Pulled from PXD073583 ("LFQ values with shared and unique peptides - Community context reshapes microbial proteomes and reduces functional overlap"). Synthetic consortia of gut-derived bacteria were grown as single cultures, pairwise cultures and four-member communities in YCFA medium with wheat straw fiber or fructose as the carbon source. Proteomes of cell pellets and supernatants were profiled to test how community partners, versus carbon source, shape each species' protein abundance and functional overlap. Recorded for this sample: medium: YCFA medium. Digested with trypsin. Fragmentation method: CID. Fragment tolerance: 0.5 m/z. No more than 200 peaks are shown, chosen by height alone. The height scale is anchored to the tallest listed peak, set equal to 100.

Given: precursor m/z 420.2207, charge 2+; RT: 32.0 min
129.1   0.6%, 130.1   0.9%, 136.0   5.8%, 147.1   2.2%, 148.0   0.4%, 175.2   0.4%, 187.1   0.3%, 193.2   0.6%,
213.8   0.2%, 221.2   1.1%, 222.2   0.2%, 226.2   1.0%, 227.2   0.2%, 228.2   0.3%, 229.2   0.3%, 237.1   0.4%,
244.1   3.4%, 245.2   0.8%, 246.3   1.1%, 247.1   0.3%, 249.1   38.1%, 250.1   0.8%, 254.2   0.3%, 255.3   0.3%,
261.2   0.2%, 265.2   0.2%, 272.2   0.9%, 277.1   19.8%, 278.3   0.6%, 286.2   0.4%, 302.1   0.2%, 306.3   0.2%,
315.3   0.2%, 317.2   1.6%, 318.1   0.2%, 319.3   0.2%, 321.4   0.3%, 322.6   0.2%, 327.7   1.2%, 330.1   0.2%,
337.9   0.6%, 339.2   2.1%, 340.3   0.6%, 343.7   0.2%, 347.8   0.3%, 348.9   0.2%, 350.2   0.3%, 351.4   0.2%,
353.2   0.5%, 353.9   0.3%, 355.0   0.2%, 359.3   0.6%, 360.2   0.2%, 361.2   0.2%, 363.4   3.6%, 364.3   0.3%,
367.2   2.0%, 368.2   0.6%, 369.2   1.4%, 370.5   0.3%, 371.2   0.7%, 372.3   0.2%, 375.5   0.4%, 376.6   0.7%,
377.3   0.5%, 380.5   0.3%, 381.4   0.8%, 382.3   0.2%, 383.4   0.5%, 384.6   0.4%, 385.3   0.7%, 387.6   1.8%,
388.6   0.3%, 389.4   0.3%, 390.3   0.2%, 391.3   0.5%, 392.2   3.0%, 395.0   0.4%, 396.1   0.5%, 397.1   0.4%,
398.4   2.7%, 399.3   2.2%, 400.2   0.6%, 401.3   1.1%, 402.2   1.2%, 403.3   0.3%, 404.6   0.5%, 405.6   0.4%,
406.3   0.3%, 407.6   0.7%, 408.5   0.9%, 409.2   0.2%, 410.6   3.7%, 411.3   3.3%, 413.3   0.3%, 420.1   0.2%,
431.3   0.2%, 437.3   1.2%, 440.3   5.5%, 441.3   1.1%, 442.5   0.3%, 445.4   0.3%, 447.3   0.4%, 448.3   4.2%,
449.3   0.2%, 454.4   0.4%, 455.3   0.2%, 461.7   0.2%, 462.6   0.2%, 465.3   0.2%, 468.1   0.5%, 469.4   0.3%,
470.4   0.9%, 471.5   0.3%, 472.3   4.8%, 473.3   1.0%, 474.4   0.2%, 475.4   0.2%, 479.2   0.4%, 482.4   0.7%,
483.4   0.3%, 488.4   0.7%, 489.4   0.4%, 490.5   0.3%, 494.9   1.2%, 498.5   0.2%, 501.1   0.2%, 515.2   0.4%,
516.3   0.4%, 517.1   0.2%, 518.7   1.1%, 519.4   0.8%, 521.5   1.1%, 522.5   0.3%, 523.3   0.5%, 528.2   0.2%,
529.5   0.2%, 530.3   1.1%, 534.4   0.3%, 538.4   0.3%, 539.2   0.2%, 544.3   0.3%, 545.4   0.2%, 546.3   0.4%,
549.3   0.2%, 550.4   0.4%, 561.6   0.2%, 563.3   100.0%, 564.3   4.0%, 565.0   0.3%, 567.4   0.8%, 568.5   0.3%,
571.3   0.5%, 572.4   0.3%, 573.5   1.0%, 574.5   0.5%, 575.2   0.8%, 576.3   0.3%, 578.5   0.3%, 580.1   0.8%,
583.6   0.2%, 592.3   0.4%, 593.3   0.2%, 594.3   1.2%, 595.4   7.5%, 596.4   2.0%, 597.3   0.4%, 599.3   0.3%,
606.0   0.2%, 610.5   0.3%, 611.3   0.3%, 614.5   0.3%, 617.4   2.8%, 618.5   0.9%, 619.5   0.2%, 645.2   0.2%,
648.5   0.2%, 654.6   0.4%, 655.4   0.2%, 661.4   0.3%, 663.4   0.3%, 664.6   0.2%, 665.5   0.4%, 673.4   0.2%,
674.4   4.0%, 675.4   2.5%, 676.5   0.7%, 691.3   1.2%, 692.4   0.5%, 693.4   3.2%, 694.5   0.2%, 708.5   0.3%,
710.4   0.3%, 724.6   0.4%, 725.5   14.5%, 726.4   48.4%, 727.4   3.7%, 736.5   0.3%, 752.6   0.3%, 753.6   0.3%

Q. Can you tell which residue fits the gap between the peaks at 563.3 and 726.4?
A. The step is 163.1; tyrosine (Y) has residue mass 163.1 and matches it.

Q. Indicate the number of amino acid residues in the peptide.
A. 7 amino acid residues.

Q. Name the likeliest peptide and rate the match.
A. IYDMAVK - firm, 99%

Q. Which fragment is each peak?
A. 147.1 is y1 | 448.3 is y4 | 563.3 is y5 | 726.4 is y6 | 277.1 is b2 | 392.2 is b3 | 693.4 is b6 | 249.1 is a2 | 136.0 is imm. Y | 449.3 is y4 isotope | 564.3 is y5 isotope | 694.5 is b6 isotope | 727.4 is y6 isotope

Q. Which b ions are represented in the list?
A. b2, b3 and b6.

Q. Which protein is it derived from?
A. Acetyl-CoA carboxylase, carboxyltransferase component (SAMN02745229_02303, A0A1M5ZIK5, Butyrivibrio fibrisolvens), residues 83 to 89.

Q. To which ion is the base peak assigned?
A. m/z: 563.3 | Ion: y5 | Description: the last 5 residues (DMAVK), charge 1+

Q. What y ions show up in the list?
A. y1, y4, y5 and y6.